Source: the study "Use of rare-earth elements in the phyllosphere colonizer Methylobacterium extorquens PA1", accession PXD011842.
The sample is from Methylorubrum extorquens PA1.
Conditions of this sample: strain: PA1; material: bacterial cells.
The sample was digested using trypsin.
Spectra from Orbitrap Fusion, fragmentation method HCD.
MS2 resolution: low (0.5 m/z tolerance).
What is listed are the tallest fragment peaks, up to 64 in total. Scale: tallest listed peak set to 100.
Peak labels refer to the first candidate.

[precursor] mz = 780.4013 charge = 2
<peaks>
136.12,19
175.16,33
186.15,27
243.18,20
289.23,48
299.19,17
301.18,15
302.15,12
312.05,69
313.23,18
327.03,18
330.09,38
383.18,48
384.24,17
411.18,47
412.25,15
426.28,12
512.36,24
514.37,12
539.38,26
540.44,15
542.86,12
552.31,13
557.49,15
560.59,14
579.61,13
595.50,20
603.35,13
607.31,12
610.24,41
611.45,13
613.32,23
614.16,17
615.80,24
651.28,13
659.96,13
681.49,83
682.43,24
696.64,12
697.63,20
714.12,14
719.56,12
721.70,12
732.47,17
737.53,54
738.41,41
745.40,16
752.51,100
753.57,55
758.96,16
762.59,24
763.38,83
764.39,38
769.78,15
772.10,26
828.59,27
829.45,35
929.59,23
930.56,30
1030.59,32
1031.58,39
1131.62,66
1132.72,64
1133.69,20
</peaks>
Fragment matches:
| m/z | ion |
|---|---|
| 175.16 | y1+ |
| 186.15 | b2+ |
| 243.18 | b3+ |
| 312.05 | y2+ or b4-H2O+ |
| 330.09 | b4+ |
| 383.18 | y3+ |
| 384.24 | y3+ M+1 |
| 411.18 | b5-H2O+ |
| 412.25 | b5-H2O+ M+1 |
| 512.36 | b6-H2O+ |
| 539.38 | y5+ |
| 603.35 | a7+ |
| 610.24 | y6+ |
| 613.32 | b7-H2O+ |
| 615.80 | y12++ |
| 681.49 | y7+ |
| 682.43 | y7+ M+1 |
| 732.47 | b8+ |
| 828.59 | y8+ |
| 929.59 | y9+ |
| 1030.59 | y10+ |
| 1131.62 | y11+ |
Top candidate: [Carbamidomethyl]-AGGSVTTTFAAGVAHR
P(correct): 0.65